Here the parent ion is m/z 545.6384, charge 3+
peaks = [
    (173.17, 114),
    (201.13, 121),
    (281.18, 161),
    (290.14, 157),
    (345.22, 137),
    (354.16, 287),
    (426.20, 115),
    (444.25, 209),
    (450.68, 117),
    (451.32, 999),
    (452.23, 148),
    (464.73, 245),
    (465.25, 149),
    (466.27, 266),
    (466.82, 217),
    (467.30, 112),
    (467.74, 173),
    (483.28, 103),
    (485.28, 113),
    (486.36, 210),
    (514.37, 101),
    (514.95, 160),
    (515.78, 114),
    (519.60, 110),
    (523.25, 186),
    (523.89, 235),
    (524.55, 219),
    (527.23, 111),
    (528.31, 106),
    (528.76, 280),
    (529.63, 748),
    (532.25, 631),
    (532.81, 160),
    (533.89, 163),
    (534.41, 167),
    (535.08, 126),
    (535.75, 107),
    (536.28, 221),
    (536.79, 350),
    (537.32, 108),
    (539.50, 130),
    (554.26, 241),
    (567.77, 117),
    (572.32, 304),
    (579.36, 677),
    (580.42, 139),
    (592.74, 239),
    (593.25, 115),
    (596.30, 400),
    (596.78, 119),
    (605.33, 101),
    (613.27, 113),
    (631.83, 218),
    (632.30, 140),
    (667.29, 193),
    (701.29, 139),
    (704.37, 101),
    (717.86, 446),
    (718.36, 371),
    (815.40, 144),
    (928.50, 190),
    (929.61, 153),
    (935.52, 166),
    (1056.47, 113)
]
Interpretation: TVTAAGAENIQQK[TMTpro]
Confidence: 99%
Lower-ranked matches: none found
Mods: a TMTpro tag on K13 | Precursor mass error: -1.6 ppm | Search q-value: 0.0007 | Protein: Sister chromatid cohesion protein PDS5 homolog A (PDS5A, Q29RF7)
Explained peaks:
m/z 173.17: a2
m/z 201.13: b2
m/z 426.20: b5-H2O
m/z 444.25: b5
m/z 451.32: y1
m/z 452.23: y1 M+1
m/z 464.73: b10(2+)
m/z 483.28: b6-H2O
m/z 528.76: b11(2+)
m/z 532.25: y6(2+)
m/z 554.26: b7-H2O
m/z 567.77: y7(2+)
m/z 572.32: b7
m/z 579.36: y2
m/z 580.42: y2 M+1
m/z 592.74: b12(2+)
m/z 596.30: y8(2+)
m/z 631.83: y9(2+)
m/z 667.29: y10(2+)
m/z 701.29: b8
m/z 717.86: y11(2+)
m/z 815.40: b9
m/z 928.50: b10
m/z 1056.47: b11

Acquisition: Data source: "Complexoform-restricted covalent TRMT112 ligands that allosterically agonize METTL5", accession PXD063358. Species sampled: Homo sapiens. The sample: strain: Ramos; material: cells; extract: streptavidin enrichment of probe-labelled proteins (protein-directed ABPP); method: TMT multiplex, MS3, Orbitrap; multiplexed conditions: DMSO or competitors FWG-1A, FWG-1B, FWG-2A, FWG-2B (50 µM, 3 h) followed by alkyne probes FWG-3A, FWG-3B, FWG-4A, FWG-4B (10 µM, 1 h); fraction: 04. Digestion of the proteins employed trypsin. Fragmentation | CID. Fragment masses are of low resolution, good to about 0.5 m/z.